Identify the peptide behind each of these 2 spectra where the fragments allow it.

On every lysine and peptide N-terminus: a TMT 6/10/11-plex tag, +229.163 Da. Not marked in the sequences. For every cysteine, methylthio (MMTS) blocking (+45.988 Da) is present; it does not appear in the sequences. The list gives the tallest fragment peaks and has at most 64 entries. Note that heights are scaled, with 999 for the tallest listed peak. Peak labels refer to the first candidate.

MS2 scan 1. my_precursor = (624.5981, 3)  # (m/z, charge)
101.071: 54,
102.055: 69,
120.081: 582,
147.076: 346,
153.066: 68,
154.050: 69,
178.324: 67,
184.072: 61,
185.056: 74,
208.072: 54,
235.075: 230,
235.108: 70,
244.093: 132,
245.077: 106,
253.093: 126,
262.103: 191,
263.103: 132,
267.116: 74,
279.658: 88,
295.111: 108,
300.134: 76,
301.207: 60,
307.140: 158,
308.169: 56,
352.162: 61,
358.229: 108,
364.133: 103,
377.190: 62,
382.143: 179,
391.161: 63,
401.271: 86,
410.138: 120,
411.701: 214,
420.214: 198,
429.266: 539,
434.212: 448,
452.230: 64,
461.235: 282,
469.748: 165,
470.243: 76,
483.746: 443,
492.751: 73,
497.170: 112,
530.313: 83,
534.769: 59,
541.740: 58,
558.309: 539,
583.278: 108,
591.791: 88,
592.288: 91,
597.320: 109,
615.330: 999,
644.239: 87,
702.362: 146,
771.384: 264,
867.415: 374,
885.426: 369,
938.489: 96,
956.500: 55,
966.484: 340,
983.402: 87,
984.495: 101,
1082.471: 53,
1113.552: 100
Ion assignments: y1 147.076 | y2 262.103 | b1 301.207 | b2 358.229 | b3 429.266 | b4 558.309 | b5 615.330 | b6 702.362 | b8 983.402 | b9 1082.471 | y2-H2O 244.093 | y2-NH3 245.077 | y3-H2O 391.161 | b5-H2O 597.320 | b7-H3PO4 771.384 | b8-H3PO4 885.426 | b9-H3PO4 984.495 | a3 401.271 | a4 530.313 | int(SM[Oxidation]) 235.075 | int(FS) 235.108 | int(FD) 263.103 | int(M[Oxidation]F-CO) 267.116 | int(M[Oxidation]F) 295.111 | int(FSM[Oxidation]-H2O) 364.133 | int(FSM[Oxidation]) 382.143 | int(M[Oxidation]FD) 410.138 | int(SM[Oxidation]FD) 497.170 | Q immonium 101.071 | E immonium 102.055 | F immonium 120.081
Assignment: AGAEGSS[Phospho]NVFSM[Oxidation]FDQ
ID confidence: high, 95%
Protein match: Myosin regulatory light chain 11 (Myl11, P97457); Measured neutral mass: 1870.772 Da; Cleavage: one end was not made by the enzyme; Order not fixed by the main ion series: S7-N8, F10-F13

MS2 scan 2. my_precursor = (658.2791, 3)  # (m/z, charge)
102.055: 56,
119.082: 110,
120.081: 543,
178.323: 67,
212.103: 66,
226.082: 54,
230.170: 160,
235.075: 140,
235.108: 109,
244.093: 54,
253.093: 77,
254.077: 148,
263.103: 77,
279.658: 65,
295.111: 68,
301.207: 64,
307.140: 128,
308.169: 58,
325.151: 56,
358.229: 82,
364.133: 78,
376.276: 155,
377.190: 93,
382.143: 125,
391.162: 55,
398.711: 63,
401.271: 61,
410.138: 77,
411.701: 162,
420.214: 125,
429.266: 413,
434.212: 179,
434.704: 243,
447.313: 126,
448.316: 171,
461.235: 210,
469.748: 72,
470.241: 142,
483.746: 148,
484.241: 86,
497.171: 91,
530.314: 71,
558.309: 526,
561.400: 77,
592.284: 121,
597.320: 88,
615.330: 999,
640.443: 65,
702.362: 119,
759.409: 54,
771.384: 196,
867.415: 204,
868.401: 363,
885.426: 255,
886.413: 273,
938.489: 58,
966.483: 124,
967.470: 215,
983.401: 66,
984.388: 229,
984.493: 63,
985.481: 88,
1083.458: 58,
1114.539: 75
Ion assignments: b1 301.207 | b2 358.229 | b3 429.266 | b4 558.309 | b5 615.330 | b6 702.362 | b8 983.401 | y1-H2O 102.055 | b5-H2O 597.320 | b7-H3PO4 771.384 | b8-H3PO4 885.426 | b9-H3PO4 984.493 | a3 401.271 | a4 530.314 | int(FSM[Oxidation]-H2O) 364.133 | int(FSM[Oxidation]) 382.143 | int(FDQ) 391.162 | int(M[Oxidation]FD) 410.138 | int(SM[Oxidation]FD) 497.171 | F immonium 120.081 | tag ion 230.170
Assignment: AGAEGSS[Phospho]NVFSM[Oxidation]FDQT
ID confidence: moderate, 80%
Alternative assignments: AGAEGSSNVFS[Phospho]M[Oxidation]FDQT, very low, 10%; AGAEGSSNVFSM[Oxidation]FDQT[Phospho], very low, 5%
Same sequence; the site is what is uncertain.
Protein match: Myosin regulatory light chain 11 (Myl11, P97457); Measured neutral mass: 1971.815 Da

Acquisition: In terms of species, the sample is from Mus musculus. Proteolysis was carried out with trypsin. The peptides were measured on Orbitrap Fusion Lumos.